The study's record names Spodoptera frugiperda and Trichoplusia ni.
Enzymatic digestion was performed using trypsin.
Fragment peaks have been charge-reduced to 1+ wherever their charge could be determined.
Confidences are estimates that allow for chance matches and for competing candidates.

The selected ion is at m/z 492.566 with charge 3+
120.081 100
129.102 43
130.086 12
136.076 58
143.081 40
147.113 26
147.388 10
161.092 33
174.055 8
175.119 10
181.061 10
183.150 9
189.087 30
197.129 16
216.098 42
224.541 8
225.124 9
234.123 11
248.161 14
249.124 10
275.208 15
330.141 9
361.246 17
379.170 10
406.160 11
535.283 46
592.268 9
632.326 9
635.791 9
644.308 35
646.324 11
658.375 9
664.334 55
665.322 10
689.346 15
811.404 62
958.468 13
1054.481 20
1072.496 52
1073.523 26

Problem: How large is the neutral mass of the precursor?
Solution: 1474.676 Da, where the mass equals 3 times (m/z − 1.00728).

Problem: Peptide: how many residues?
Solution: Length: 12 residues.

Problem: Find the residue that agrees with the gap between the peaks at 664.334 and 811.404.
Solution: Spacing 147.070 -> phenylalanine (F), residue mass 147.068.

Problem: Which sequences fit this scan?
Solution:
1. STSQNFFEEMKK 0.99

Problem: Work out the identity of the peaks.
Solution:
147.113 → y1
275.208 → y2
535.283 → y4
664.334 → y5
811.404 → y6
958.468 → y7
644.308 → y10++
189.087 → b2
129.102 → y1-H2O
130.086 → y1-NH3
646.324 → y5-H2O
592.268 → y9-NH3++
635.791 → y10-NH3++
161.092 → a2
216.098 → internal SQ
330.141 → internal SQN
406.160 → internal FEE
120.081 → immonium F

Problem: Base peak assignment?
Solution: That peak, m/z 120.081, is immonium F: the immonium ion of phenylalanine.

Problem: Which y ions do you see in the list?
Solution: y1, y2, y4, y5, y6, y7 and y10.

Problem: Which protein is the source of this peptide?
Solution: Ubiquinone biosynthesis protein COQ4 homolog, mitochondrial (LOC113492579, A0A7E5VCA7, Trichoplusia ni), residues 21 to 32.

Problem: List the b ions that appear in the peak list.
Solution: b2.